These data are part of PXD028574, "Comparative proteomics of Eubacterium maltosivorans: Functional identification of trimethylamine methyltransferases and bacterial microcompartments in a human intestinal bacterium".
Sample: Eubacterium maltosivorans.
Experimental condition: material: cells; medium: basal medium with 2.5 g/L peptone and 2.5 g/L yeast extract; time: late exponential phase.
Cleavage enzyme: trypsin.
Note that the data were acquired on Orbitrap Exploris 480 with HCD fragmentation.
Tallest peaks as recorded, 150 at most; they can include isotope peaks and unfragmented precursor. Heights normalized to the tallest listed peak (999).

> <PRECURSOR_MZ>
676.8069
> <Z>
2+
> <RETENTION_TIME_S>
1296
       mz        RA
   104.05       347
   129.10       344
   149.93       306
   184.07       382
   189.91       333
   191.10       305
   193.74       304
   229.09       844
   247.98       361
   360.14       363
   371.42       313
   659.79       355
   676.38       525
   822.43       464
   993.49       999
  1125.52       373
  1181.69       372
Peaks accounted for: y8 = 822.43, y10 +GN = 993.49, b2 +NN = 229.09, b3 +M = 360.14, y1-H2O = 129.10, M immonium = 104.05
Rank 1: NNMGNSLMIGCAK
Chance of being right: 0.90
Molecular formula: C53H93N17O18S3; Monoisotopic mass: 1351.6047 Da; Bonds covered: 3 of 12; Species: Eubacterium maltosivorans; Precursor neutral mass: 1351.599 Da; Order taken from the database: G4-N5, S6-K13